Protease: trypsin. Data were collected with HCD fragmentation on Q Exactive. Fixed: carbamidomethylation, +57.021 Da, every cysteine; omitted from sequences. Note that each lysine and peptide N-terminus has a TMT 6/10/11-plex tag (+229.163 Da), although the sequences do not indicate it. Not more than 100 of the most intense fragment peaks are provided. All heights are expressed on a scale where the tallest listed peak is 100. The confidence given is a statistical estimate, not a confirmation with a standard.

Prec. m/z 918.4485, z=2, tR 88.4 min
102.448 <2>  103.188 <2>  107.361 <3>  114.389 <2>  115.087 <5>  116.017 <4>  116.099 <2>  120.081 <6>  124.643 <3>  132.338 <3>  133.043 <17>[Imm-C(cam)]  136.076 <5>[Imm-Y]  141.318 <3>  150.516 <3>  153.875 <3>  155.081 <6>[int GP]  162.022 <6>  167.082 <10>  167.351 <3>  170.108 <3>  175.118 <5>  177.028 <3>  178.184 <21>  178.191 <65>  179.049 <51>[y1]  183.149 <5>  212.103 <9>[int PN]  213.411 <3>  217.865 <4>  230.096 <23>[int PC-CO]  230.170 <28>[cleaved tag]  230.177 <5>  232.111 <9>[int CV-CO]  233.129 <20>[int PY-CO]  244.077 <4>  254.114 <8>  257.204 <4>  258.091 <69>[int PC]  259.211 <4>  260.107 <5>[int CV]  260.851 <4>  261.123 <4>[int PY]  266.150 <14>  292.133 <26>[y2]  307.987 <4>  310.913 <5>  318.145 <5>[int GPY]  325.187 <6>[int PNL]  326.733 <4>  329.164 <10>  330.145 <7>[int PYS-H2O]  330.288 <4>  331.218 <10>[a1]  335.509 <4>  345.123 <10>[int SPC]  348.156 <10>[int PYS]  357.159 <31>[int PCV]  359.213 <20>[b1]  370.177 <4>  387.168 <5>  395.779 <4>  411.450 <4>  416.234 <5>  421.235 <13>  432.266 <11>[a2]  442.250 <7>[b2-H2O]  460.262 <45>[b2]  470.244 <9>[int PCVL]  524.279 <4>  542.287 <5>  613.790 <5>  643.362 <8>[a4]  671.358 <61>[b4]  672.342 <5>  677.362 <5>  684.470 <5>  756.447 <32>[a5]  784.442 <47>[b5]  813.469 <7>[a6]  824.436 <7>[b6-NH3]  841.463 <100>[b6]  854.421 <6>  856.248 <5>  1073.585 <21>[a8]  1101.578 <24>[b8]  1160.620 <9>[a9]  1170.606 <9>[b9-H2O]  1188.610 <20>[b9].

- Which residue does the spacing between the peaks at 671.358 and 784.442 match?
  Taking the difference yields 113.084, in agreement with leucine or isoleucine (L/I), residue mass 113.084.

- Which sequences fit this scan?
  ETPNLGPYSPCVLC
Certainty: secure, 99%

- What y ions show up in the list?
  y1 and y2.